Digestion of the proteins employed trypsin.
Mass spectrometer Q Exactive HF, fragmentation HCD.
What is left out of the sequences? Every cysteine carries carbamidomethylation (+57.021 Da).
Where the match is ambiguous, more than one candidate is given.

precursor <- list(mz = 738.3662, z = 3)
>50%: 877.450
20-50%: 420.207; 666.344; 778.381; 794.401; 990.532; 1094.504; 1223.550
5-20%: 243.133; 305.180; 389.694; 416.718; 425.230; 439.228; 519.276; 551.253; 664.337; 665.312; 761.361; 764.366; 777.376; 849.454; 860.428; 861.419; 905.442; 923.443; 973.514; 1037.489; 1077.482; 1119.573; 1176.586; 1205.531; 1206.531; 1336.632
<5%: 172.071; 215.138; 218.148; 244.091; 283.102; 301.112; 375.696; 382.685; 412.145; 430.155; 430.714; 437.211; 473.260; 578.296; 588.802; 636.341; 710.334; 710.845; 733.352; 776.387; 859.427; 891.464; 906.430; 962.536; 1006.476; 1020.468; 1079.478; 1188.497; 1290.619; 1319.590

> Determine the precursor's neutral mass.
(m/z − 1.00728) × 3 = 2212.077 Da.

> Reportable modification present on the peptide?
No, there is none to report.

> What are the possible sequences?
LGEHNINVLEGNEQFVDSAK
Conf.: very high, 99%

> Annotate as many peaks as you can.
172.071 → int GN
215.138 → int LE-CO
218.148 → y2
243.133 → int LE
244.091 → int NE
283.102 → int EGN-H2O
301.112 → int EGN
305.180 → y3
389.694 → b7(2+)
420.207 → y4
430.155 → int EGNE
430.714 → b8-NH3(2+)
437.211 → b4
439.228 → b8(2+)
519.276 → y5
551.253 → b5
588.802 → b11(2+)
636.341 → a6
664.337 → b6
666.344 → y6
761.361 → b7-NH3
776.387 → y7-H2O
777.376 → y7-NH3
778.381 → b7
794.401 → y7
849.454 → a8
860.428 → b8-NH3
877.450 → b8
923.443 → y8
962.536 → a9
973.514 → b9-NH3
990.532 → b9
1020.468 → y9-NH3
1037.489 → y9
1077.482 → y10-NH3
1094.504 → y10
1119.573 → b10
1176.586 → b11
1205.531 → y11-H2O
1206.531 → y11-NH3
1223.550 → y11
1336.632 → y12

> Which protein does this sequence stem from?
Anionic trypsin-2 (Prss2, P07146, Mus musculus), residues 73 to 92.

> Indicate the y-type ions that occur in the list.
y2, y3, y4, y5, y6, y7, y8, y9, y10, y11 and y12.

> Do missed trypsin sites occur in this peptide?
No missed cleavages.